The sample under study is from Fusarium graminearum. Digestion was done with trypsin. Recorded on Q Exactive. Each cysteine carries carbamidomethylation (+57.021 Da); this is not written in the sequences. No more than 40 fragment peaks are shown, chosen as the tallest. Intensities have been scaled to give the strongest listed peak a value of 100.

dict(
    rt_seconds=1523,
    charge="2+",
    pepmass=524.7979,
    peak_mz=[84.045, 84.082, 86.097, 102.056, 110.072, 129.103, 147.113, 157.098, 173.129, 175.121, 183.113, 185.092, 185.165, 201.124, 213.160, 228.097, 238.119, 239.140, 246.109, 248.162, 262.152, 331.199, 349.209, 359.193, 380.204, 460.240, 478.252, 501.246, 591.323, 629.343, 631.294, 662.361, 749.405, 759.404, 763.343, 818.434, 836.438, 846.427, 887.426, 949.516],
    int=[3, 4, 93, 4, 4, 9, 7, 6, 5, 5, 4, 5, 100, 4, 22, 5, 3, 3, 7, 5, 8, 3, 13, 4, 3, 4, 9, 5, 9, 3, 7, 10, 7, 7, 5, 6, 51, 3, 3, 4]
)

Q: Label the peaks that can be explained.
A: 147.113 = y1; 248.162 = y2; 349.209 = y3; 478.252 = y4; 749.405 = y7; 836.438 = y8; 949.516 = y9; 213.160 = b2; 129.103 = y1-H2O; 331.199 = y3-H2O; 460.240 = y4-H2O; 818.434 = y8-H2O; 185.165 = a2; 173.129 = internal IS-CO; 183.113 = internal IS-H2O; 201.124 = internal IS; 228.097 = internal SSA-H2O; 246.109 = internal SSA; 359.193 = internal ISSA; 84.045 = imm(E-H2O); 84.082 = imm(K-NH3); 86.097 = imm(L/I); 102.056 = imm(E)

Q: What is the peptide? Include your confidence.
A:
  VISSALETTK, probability 99%

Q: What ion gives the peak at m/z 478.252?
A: The identity of the m/z 478.252 peak is y4: the last 4 residues (ETTK), charge 1+.

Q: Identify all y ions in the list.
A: y1, y2, y3, y4, y7, y8 and y9.

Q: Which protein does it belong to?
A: glutamate-5-semialdehyde dehydrogenase (FUG_LOCUS35180, A0A2H3FJJ1, Gibberella zeae), residues 169 to 178.